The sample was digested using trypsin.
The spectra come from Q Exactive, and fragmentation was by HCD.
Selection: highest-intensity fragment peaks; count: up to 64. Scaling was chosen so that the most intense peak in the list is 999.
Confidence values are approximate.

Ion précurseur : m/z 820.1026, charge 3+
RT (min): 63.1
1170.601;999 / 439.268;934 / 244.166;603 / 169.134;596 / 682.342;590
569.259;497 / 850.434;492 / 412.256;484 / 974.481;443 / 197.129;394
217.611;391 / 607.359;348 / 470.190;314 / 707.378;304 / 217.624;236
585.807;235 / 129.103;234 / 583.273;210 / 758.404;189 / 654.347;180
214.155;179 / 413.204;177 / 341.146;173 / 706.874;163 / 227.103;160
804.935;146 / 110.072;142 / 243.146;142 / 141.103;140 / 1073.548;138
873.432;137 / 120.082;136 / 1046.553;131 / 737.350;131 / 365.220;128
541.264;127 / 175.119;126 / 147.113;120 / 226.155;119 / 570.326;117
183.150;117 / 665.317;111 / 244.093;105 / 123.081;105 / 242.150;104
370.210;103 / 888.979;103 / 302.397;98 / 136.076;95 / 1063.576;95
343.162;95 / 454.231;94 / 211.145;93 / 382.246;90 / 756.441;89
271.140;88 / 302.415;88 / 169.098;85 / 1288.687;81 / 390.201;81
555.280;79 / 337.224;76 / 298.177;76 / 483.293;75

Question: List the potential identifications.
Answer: IPENEVPAPVK[GG]PVTDSTSAPAPK [almost certain, 99%]

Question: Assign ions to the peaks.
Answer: y1 at 147.11; y2 at 244.17; y4 at 412.26; y5 at 483.29; y5++ at 242.15; y6 at 570.33; y8 at 758.40; y9 at 873.43; y10 at 974.48; y11 at 1073.55; y12 at 1170.60; y12++ at 585.81; y13++ at 706.87; y15++ at 804.94; y17++ at 888.98; b2 at 211.15; b4 at 454.23; b5 at 583.27; b6 at 682.34; b8 at 850.43; b10 at 1046.55; b11 at 1288.69; y1-H2O at 129.10; y2-H2O at 226.16; y3-NH3 at 298.18; y7-NH3 at 654.35; b6-NH3 at 665.32; a2 at 183.15; a5 at 555.28; int PA-CO at 141.10; int PA at 169.10; int VP-CO at 169.13; int VP at 197.13; int PE at 227.10; int EN at 244.09; int PEN at 341.15; int NEV at 343.16; int VPAP at 365.22; int PVTD at 413.20; int PVK[GG] at 439.27; int PENE at 470.19; int PENEV at 569.26; int PAPVK[GG] at 607.36